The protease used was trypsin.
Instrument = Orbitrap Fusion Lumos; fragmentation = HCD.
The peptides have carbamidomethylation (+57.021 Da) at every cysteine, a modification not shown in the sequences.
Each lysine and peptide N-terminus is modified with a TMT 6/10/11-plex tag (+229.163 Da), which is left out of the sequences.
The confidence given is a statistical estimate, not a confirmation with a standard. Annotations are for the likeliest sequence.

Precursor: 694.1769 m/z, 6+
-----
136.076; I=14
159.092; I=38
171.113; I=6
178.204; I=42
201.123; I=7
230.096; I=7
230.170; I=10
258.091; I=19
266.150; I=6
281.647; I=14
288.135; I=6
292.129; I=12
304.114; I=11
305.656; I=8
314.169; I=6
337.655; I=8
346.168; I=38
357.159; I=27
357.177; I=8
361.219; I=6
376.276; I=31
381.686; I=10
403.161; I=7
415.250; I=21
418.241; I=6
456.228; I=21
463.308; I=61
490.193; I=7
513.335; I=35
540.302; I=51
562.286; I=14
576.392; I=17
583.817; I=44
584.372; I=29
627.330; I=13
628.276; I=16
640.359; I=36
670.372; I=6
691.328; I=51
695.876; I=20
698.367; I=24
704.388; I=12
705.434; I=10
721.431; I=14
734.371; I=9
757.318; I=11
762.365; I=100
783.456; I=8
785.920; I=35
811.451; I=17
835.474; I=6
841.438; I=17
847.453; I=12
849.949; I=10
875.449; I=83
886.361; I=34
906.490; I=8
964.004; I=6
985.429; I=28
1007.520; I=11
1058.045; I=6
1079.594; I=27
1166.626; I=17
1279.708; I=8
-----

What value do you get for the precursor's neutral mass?
The expression (m/z − 1.00728) × 6 evaluates to 4159.018 Da.

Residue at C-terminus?
K (lysine).

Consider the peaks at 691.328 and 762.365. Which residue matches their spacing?
Gap: 71.037 | Match: alanine (A) | Residue mass: 71.037

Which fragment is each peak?
376.276: y1 | 513.335: y2 | 584.372: y3 | 721.431: y4 | 361.219: y4(2+) | 835.474: y5 | 418.241: y5(2+) | 1079.594: y7 | 540.302: y7(2+) | 1166.626: y8 | 583.817: y8(2+) | 1279.708: y9 | 640.359: y9(2+) | 704.388: y10(2+) | 785.920: y11(2+) | 849.949: y12(2+) | 906.490: y13(2+) | 964.004: y14(2+) | 1007.520: y15(2+) | 1058.045: y16(2+) | 415.250: b2 | 562.286: b3 | 691.328: b4 | 762.365: b5 | 875.449: b6 | 695.876: y10-17(2+) | 841.438: y12-17(2+) | 627.330: b4-64 | 698.367: b5-64 | 811.451: b6-64 | 734.371: a5 | 847.453: a6 | 201.123: internal LS | 230.096: internal PC-28 | 258.091: internal PC | 288.135: internal WT | 292.129: internal QY | 304.114: internal TSD | 314.169: internal EAI | 357.159: internal PCV | 357.177: internal DIQ | 456.228: internal PCVV | 490.193: internal WTSD | 628.276: internal PCVVGD | 136.076: Imm-Y | 159.092: Imm-W | 230.170: tag ion

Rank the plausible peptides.
GQM(ox)EAIPCVVGDEEVWTSDIQYQLSPFNHAHK, probability 0.99

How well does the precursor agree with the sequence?
Calculated m/z: 694.1770; error: -0.2 ppm.

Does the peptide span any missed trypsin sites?
None were missed.

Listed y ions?
y1, y2, y3, y4, y5, y7, y8, y9, y10, y11, y12, y13, y14, y15 and y16.

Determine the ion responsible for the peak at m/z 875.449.
The signal at m/z 875.449 is annotated b6: the first 6 residues (GQMEAI), charge 1+.